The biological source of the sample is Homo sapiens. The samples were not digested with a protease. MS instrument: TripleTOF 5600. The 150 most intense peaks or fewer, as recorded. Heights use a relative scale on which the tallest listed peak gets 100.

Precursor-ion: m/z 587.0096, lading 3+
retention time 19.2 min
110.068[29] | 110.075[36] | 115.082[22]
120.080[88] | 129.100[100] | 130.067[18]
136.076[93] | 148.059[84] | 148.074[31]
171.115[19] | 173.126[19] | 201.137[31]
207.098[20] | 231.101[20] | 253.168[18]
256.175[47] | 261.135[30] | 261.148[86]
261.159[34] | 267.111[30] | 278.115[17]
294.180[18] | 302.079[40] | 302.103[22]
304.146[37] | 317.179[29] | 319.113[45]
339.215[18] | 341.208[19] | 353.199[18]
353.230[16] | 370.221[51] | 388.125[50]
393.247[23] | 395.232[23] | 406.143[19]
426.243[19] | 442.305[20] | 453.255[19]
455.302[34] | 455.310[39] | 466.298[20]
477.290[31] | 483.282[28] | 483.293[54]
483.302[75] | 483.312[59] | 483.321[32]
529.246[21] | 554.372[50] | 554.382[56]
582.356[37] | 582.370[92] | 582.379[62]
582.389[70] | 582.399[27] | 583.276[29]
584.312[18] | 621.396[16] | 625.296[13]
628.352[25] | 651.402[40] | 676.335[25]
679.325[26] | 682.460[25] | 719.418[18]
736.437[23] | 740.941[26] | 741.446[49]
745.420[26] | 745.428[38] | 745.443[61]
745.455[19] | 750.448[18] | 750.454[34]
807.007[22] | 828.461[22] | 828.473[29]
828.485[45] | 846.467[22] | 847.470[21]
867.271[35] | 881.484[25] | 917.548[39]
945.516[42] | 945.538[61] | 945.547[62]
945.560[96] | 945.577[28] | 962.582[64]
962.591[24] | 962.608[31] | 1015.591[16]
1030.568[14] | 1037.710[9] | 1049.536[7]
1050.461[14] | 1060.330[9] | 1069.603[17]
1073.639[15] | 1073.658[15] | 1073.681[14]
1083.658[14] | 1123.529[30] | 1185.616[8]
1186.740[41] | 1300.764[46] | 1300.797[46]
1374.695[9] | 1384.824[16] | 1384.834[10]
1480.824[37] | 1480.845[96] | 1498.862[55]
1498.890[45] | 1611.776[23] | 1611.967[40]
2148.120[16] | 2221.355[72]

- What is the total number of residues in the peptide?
  Its length is 15 residues.

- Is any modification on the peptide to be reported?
  No, nothing to report.

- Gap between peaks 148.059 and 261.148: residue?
  Difference 113.089, in line with leucine or isoleucine (L/I) (residue mass 113.084).

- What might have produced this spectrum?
  VRNLVYTVKINPTLE, 99%

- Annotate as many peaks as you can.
  y1 = 148.06; y2 = 261.15; b2 = 256.18; b3 = 370.22; b4 = 483.30; b5 = 582.37; b6 = 745.44; b7 = 846.47; b8 = 945.55; b9 = 1073.64; b10 = 1186.74; b11 = 1300.76; b13 = 1498.86; b14 = 1611.97; b2-NH3++ = 120.08; b3-NH3 = 353.20; b7-H2O = 828.47; b13-H2O = 1480.85; b13-H2O++ = 740.94; b13-NH3++ = 741.45; a4 = 455.31; a5 = 554.37; a8 = 917.55; internal-TVKI = 442.31; internal-VKIN = 455.30; Y immonium = 136.08; b7 isotope = 847.47

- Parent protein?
  Macrophage-expressed gene 1 protein (MPEG1, Q2M385), residues 152 to 166.